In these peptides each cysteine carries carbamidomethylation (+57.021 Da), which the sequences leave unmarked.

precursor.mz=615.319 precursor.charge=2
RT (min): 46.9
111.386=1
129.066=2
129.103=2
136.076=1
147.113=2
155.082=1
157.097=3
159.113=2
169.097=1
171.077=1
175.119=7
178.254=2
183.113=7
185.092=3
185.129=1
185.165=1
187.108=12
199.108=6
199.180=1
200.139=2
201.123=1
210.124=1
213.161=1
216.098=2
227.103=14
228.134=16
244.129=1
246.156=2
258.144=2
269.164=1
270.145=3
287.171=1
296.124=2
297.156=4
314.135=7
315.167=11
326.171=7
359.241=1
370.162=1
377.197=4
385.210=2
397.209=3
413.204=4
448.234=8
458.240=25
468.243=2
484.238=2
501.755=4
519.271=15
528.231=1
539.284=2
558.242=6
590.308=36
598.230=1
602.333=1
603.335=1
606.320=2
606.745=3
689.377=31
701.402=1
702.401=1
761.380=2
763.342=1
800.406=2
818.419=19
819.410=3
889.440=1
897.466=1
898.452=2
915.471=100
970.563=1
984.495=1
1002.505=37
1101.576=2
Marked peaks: 175.119 y1, 246.156 y2, 377.197 y3, 448.234 y4, 519.271 y5, 590.308 y6, 689.377 y7, 818.419 y8, 915.471 y9, 458.240 y9²⁺, 1002.505 y10, 501.755 y10²⁺, 1101.576 y11, 129.066 b2, 228.134 b3, 315.167 b4, 800.406 y8-H2O, 897.466 y9-H2O, 898.452 y9-NH3, 210.124 b3-H2O, 297.156 b4-H2O, 200.139 a3, 287.171 a4, 157.097 SP-CO internal, 159.113 VS-CO internal, 169.097 VS-H2O internal, 185.092 SP internal, 187.108 VS internal, 199.108 PE-CO internal, 227.103 PE internal, 258.144 AVS internal, 296.124 SPE-H2O internal, 314.135 SPE internal, 326.171 PEV internal, 397.209 PEVA internal, 413.204 VSPE internal, 468.243 PEVAA internal, 539.284 PEVAAA internal
Plausible peptides:
#1 GAVSPEVAAAMAR: secure
Modified residues: none
Elemental formula: C51H88N16O17S
Calculated mass: 1228.6234 Da
Intensity explained: 86%
Cleavages seen: 11 of 12
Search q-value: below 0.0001
Neutral mass: 1228.623 Da

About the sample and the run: The sample was sourced from Moorella thermoacetica ATCC 39073. Recorded for this sample: strain: ATCC 39073. Protease: trypsin. Spectra from Orbitrap Fusion Lumos, fragmentation method HCD.